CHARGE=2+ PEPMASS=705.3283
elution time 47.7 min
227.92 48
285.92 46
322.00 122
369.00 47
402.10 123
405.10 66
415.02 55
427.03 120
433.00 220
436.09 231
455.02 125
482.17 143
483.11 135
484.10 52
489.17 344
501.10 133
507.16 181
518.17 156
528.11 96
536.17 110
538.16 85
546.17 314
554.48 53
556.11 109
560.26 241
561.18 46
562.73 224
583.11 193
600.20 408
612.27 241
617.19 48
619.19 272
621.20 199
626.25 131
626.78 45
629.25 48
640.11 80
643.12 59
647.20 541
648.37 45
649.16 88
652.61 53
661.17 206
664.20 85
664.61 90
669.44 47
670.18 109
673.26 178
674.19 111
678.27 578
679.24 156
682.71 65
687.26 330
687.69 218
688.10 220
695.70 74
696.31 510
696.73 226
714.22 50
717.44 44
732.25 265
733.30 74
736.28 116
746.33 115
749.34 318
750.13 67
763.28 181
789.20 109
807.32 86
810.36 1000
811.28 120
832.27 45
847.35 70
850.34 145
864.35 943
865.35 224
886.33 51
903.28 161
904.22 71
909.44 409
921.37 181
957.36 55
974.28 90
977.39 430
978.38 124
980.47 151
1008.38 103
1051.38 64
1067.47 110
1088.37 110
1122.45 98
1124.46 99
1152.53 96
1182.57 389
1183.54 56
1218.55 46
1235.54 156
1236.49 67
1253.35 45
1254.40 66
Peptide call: GDIM(+15.99)IDAGNANFR
Confidence: 0.99
Runners-up: none found
Modified residues: oxidation on M4
Precursor mass error: +1.1 ppm
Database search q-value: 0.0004
Neutral mass: 1408.642 Da
Residues the ladder does not order: G1-D2
Labelled peaks: 285.92 is b(3); 322.00 is y(2); 405.10 is a(4); 415.02 is b(4)-H2O; 433.00 is b(4); 436.09 is y(3); 489.17 is y(4)-H2O or y(9)++; 507.16 is y(4); 518.17 is a(5); 528.11 is b(5)-H2O; 546.17 is b(5); 562.73 is y(10)++; 619.19 is y(11)++; 621.20 is y(5); 643.12 is b(6)-H2O; 661.17 is b(6); 678.27 is y(6); 679.24 is y(6) isotope; 696.31 is precursor-H2O++; 714.22 is b(7)-H2O; 732.25 is b(7); 733.30 is b(7) isotope; 749.34 is y(7); 789.20 is b(8); 847.35 is y(8)-NH3; 864.35 is y(8); 865.35 is y(8) isotope; 886.33 is b(9)-NH3; 903.28 is b(9); 904.22 is b(9) isotope; 957.36 is b(10)-NH3; 974.28 is b(10); 977.39 is y(9); 978.38 is y(9) isotope; 1088.37 is b(11); 1124.46 is y(10); 1218.55 is b(12)-NH3; 1235.54 is b(12); 1236.49 is b(12) isotope

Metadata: The analysed material came from Rhizobium cf. leguminosarum. Recorded for this sample: material: whole cell lysate; treatment: sulfoquinovose. The digest was prepared with trypsin. Run on LTQ Orbitrap Elite, fragmented with CID. The fragment scans are low resolution (about ±0.5 m/z).